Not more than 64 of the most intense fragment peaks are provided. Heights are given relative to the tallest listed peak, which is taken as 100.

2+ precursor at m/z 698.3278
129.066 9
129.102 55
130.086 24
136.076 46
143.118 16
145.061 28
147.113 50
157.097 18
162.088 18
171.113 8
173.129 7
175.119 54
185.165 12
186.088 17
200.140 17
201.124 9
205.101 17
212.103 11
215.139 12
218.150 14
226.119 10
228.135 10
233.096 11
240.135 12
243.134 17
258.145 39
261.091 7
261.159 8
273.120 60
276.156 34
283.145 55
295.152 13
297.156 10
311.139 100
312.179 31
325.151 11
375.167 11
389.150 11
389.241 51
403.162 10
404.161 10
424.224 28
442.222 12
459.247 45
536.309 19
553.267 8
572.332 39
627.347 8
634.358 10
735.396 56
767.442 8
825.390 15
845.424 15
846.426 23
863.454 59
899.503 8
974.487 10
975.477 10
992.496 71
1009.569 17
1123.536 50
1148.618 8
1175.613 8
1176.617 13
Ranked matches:
1) SGQMEQYLFHR [99%]
Modifications: none
Chemical formula: C61H90N18O18S
Monoisotopic mass: 1394.6401 Da
Precursor mass error: +0.7 ppm
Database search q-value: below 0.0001
Source protein: 1,4-alpha-glucan branching enzyme GlgB (glgB, Q8RF62)
Position in protein: 5-15
Order not shown by the fragments: S1-G2
Peak annotations:
129.066 9 ?
129.102 55 ?
130.086 24 ?
136.076 46 Imm-Y
143.118 16 ?
145.061 28 b(2)
147.113 50 ?
157.097 18 ?
162.088 18 ?
171.113 8 ?
173.129 7 ?
175.119 54 y(1)
185.165 12 ?
186.088 17 internal GQ
200.140 17 ?
201.124 9 ?
205.101 17 ?
212.103 11 ?
215.139 12 ?
218.150 14 ?
226.119 10 ?
228.135 10 ?
233.096 11 internal ME-CO
240.135 12 ?
243.134 17 ?
258.145 39 ?
261.091 7 internal ME
261.159 8 internal LF
273.120 60 b(3)
276.156 34 ?
283.145 55 ?
295.152 13 y(2)-NH3
297.156 10 ?
311.139 100 ?
312.179 31 y(2)
325.151 11 ?
375.167 11 ?
389.150 11 internal QME
389.241 51 ?
403.162 10 ?
404.161 10 b(4)
424.224 28 internal YLF
442.222 12 y(3)-NH3
459.247 45 y(3)
536.309 19 ?
553.267 8 y(8)-H2O 2+
572.332 39 y(4)
627.347 8 ?
634.358 10 ?
735.396 56 y(5)
767.442 8 ?
825.390 15 ?
845.424 15 ?
846.426 23 y(6)-NH3
863.454 59 y(6)
899.503 8 ?
974.487 10 y(7)-H2O
975.477 10 y(7)-NH3
992.496 71 y(7)
1009.569 17 ?
1123.536 50 y(8)
1148.618 8 ?
1175.613 8 ?
1176.617 13 ?

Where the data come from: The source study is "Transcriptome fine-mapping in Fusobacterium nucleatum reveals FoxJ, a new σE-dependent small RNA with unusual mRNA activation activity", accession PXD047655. The sample comes from Fusobacterium nucleatum subsp. nucleatum ATCC 23726. Experimental condition: strain: ATCC 23726; material: cells; genome: NZ_CP028109.1. Peptides were produced with trypsin as the protease. Fragmentation: HCD; instrument: Orbitrap Fusion.